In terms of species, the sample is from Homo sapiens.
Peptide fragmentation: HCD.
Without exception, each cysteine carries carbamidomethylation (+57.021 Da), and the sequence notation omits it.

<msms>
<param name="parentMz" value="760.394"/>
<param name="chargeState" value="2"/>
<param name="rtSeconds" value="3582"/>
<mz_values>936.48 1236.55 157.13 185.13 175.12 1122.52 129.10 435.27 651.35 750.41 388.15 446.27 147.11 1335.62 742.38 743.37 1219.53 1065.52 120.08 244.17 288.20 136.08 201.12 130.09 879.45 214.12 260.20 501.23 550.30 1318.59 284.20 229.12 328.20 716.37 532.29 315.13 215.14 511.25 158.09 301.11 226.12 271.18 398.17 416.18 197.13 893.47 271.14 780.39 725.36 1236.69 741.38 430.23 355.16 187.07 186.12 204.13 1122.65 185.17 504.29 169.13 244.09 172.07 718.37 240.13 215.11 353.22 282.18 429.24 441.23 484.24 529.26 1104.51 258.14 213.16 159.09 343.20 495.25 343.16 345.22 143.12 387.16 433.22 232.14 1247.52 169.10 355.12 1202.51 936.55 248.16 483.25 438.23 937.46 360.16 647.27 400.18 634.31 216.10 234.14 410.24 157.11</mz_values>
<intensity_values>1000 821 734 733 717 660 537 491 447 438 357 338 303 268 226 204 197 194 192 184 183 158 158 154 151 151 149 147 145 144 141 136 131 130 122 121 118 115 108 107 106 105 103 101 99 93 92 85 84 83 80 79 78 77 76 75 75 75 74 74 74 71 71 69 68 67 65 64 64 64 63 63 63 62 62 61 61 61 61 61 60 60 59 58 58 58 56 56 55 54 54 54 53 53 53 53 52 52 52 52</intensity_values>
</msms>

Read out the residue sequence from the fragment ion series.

Taking the precursor at m/z 760.394 with its charge of 2+, we get a neutral mass of 1518.773 Da.

y series read C-terminus first; origin at water plus a proton (19.018):
y1 175.12: +156.10 = R
y2 288.20: +113.08 = L/I
y3 435.27: +147.07 = F
y4 550.30: +115.03 = D
y5 651.35: +101.05 = T
y6 750.41: +99.06 = V
y7 879.45: +129.04 = E
y8 936.48: +57.03 = G
y9 1065.52: +129.04 = E
Mass difference, last y ion to MH+: 454.26 = a gap (residues unknown)

For the b series, read from the N-terminus and start from a proton (1.007):
b2 185.13: +184.12 = a gap, perhaps A + L/I
b3 284.20: +99.07 = V

Across the two ladders, b 284.20 to the complement of y 1065.52: 171.07 = a gap, perhaps G + N

The steps fix {184.12}V{171.07}EGEVTDFLR, where a mass stands for residues that they leave open. L = Leu or Ile.

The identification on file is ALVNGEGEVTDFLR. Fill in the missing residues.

Gap 184.12 -> AL (184.121)
Gap 171.07 -> NG (171.064)
The whole peptide comes to 1518.768 Da, against 1518.773 measured.

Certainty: very strong, 99%
Peak labels: 175.12 is y1, 288.20 is y2, 435.27 is y3, 550.30 is y4, 651.35 is y5, 750.41 is y6, 879.45 is y7, 936.48 is y8, 1065.52 is y9, 185.13 is b2, 284.20 is b3, 157.11 is y1-H2O, 158.09 is y1-NH3, 271.18 is y2-NH3, 532.29 is y4-H2O, 634.31 is y5-NH3, 716.37 is y13-NH3++, 438.23 is b5-NH3, 157.13 is a2, 244.09 is GEG internal, 271.14 is VNG internal, 301.11 is NGE internal, 400.18 is VNGE internal, 120.08 is imm F